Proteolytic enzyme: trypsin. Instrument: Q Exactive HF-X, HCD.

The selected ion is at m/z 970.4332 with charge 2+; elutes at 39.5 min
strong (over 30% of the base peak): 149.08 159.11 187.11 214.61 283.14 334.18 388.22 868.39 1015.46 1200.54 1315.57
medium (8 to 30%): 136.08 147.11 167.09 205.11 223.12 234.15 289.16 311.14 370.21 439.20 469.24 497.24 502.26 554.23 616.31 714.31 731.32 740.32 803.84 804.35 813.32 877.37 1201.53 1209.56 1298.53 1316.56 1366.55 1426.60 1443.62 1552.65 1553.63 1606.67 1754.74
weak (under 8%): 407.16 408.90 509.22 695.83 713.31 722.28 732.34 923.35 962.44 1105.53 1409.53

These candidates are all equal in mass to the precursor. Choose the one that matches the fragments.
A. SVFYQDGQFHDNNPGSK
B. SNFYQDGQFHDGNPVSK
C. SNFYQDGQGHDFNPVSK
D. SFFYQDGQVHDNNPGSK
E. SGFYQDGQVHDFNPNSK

A, namely SVFYQDGQFHDNNPGSK. The b and y ion matches total 19 for A, 2 for B, 2 for C, 8 for D and 2 for E.

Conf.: confident
Peak annotations:
imm Y 136.08
y1 147.11
a2 159.11
b2 187.11
y2 234.15
internal FY-CO 283.14
internal FY 311.14
b3 334.18
y4-H2O 370.21
y4 388.22
internal YQD 407.16
internal FYQ 439.20
a4 469.24
b4 497.24
y5 502.26
internal FYQD 554.23
y6 616.31
y7-H2O 713.31
y7-NH3 714.31
y7 731.32
b6 740.32
y14(2+) 803.84
y14(2+) isotope 804.35
y8 868.39
y15(2+) 877.37
y9 1015.46
y11 1200.54
y12-NH3 1298.53
y12 1315.57
y13-NH3 1426.60
y13 1443.62
b13 1552.65
y14 1606.67